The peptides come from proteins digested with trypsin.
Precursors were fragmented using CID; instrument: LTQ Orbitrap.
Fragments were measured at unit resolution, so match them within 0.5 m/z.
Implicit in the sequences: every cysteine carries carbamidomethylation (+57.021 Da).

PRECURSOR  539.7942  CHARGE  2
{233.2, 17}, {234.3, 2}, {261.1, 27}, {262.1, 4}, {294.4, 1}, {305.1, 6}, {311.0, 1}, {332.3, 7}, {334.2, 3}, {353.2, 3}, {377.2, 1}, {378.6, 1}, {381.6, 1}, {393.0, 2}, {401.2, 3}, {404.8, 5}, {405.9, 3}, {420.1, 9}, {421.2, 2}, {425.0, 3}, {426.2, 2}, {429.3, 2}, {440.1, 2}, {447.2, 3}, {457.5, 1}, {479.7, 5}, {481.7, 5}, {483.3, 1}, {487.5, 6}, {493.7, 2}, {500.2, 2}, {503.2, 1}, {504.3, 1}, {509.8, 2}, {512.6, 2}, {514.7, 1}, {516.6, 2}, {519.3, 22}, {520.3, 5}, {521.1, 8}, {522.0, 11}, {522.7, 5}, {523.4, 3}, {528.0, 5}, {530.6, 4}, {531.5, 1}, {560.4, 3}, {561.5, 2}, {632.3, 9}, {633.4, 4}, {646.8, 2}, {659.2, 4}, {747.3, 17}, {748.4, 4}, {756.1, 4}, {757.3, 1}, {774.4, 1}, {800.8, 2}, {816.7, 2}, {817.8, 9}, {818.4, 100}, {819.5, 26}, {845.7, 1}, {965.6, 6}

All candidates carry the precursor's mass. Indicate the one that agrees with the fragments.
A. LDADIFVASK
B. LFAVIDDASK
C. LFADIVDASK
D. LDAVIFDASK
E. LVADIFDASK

Candidate C, LFADIVDASK. How many b and y ions match? 9 for A, 12 for B, 16 for C, 10 for D and 9 for E.

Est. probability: 99%
Interpreted peaks: 233.2 a2, 261.1 b2, 305.1 y3, 332.3 b3, 420.1 y4, 421.2 y4 isotope, 447.2 b4, 519.3 y5, 520.3 y5 isotope, 560.4 b5, 632.3 y6, 633.4 y6 isotope, 659.2 b6, 747.3 y7, 748.4 y7 isotope, 818.4 y8, 819.5 y8 isotope, 965.6 y9